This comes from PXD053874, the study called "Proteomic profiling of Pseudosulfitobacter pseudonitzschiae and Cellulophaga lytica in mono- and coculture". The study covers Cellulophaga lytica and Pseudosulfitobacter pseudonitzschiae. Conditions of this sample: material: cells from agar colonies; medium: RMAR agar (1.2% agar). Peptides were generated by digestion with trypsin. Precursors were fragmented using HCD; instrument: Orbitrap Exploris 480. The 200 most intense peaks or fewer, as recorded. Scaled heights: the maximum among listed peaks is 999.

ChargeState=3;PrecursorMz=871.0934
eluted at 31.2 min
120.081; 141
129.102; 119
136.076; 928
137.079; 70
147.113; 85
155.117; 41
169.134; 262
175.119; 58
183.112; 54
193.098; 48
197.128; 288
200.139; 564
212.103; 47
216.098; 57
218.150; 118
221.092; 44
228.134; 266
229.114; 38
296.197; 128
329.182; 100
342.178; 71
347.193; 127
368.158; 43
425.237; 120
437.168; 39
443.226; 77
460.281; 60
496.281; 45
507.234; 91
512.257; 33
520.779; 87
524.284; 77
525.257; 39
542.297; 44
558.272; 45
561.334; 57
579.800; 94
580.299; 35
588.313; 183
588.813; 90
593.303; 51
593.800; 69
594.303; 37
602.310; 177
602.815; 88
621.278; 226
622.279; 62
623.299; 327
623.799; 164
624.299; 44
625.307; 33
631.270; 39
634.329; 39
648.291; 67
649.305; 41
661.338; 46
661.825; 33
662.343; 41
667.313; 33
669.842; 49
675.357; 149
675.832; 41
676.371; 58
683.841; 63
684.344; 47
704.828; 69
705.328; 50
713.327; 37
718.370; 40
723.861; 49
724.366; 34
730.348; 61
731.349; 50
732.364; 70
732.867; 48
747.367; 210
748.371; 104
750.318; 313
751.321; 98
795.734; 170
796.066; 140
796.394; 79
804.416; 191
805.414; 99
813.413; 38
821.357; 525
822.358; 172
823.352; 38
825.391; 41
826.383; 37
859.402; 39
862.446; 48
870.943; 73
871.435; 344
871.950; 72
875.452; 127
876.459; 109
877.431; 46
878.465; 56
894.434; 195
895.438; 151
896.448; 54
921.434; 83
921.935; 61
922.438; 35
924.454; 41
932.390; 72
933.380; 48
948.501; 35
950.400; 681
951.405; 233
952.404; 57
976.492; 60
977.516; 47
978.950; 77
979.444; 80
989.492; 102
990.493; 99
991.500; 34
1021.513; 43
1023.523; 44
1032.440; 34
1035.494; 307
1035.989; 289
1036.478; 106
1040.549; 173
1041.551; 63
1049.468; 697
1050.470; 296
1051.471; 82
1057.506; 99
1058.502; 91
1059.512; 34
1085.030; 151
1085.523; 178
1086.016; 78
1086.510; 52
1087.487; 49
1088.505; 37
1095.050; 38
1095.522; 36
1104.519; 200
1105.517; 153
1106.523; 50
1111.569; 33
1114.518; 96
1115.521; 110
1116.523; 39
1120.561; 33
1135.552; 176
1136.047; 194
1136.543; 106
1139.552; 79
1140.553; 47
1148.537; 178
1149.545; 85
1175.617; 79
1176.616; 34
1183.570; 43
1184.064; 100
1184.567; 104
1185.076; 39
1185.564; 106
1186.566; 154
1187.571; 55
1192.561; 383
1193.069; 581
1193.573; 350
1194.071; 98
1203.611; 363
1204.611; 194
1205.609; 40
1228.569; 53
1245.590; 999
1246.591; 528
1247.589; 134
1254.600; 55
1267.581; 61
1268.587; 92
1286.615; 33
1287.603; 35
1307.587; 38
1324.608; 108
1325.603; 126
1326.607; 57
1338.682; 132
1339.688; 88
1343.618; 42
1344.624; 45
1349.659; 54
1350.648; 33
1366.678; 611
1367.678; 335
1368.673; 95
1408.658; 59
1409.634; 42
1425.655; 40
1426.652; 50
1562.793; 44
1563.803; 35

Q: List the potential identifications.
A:
  NLNTVIDRNYYPVVEAENSNMR - 0.99

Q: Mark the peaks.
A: y1 at 175.119 | y4 at 507.234 | y5 at 621.278 | y6 at 750.318 | y7 at 821.357 | y8 at 950.400 | y9 at 1049.468 | y10 at 1148.537 | y11 at 1245.590 | y11 2+ at 623.299 | y12 at 1408.658 | y12 2+ at 704.828 | y15 2+ at 921.434 | y16 2+ at 978.950 | y17 2+ at 1035.494 | y18 2+ at 1085.030 | y19 2+ at 1135.552 | y20 2+ at 1192.561 | b2 at 228.134 | b3 at 342.178 | b4 at 443.226 | b5 at 542.297 | b9 at 1040.549 | b9 2+ at 520.779 | b10 at 1203.611 | b10 2+ at 602.310 | b11 at 1366.678 | b11 2+ at 683.841 | b12 2+ at 732.364 | b13 at 1562.793 | y8-H2O at 932.390 | y8-NH3 at 933.380 | y9-NH3 at 1032.440 | y11-NH3 at 1228.569 | y20-H2O 2+ at 1183.570 | y20-NH3 2+ at 1184.064 | b5-H2O at 524.284 | b9-NH3 at 1023.523 | b10-H2O 2+ at 593.303 | b10-NH3 2+ at 593.800 | b11-NH3 at 1349.659 | b12-NH3 2+ at 723.861 | a2 at 200.139 | a10 at 1175.617 | a11 at 1338.682 | int(PV-CO) at 169.134 | int(PV) at 197.128 | int(NT) at 216.098 | int(PVV) at 296.197 | int(LNT) at 329.182 | int(PVVE) at 425.237 | int(PVVEA) at 496.281 | immonium Y at 136.076 | immonium Y 13C at 137.079 | b10-NH3 2+ 13C at 594.303 | b10 2+ 13C at 602.815 | y5 13C at 622.279 | y11 2+ 13C at 623.799 | y11 2+ 13C2 at 624.299 | b11 2+ 13C at 684.344 | y12 2+ 13C at 705.328 | b12-NH3 2+ 13C at 724.366 | b12 2+ 13C at 732.867 | y6 13C at 751.321 | y7 13C at 822.358 | y15 2+ 13C at 921.935 | y15 2+ 13C2 at 922.438 | y8 13C at 951.405 | y8 13C2 at 952.404 | y16 2+ 13C at 979.444 | y17 2+ 13C at 1035.989 | b9 13C at 1041.551 | y9 13C at 1050.470 | y9 13C2 at 1051.471 | y18 2+ 13C at 1085.523 | y18 2+ 13C2 at 1086.016 | y18 2+ 13C3 at 1086.510 | y19 2+ 13C at 1136.047 | y19 2+ 13C2 at 1136.543 | y10 13C at 1149.545 | a10 13C at 1176.616 | y20-NH3 2+ 13C at 1184.567 | y20-NH3 2+ 13C2 at 1185.076 | y20 2+ 13C at 1193.069 | y20 2+ 13C2 at 1193.573 | y20 2+ 13C3 at 1194.071 | b10 13C at 1204.611 | b10 13C2 at 1205.609 | y11 13C at 1246.591 | y11 13C2 at 1247.589 | a11 13C at 1339.688 | b11 13C at 1367.678 | b11 13C2 at 1368.673 | b13 13C at 1563.803
Looks chimeric with: KEENFVFYGATGYDNAENTIEAK (3+, m/z 870.74): y1 at 147.113 | y2 at 218.150 | y3 at 347.193 | b6 at 747.367 | y7 at 804.416 | y8 at 875.452 | b7 at 894.434 | y9 at 989.492 | b8 at 1057.506 | y10 at 1104.519 | b9 at 1114.518 | b10 at 1185.564 | y11 at 1267.581 | b11 at 1286.615 | y12 at 1324.608 | y13 at 1425.655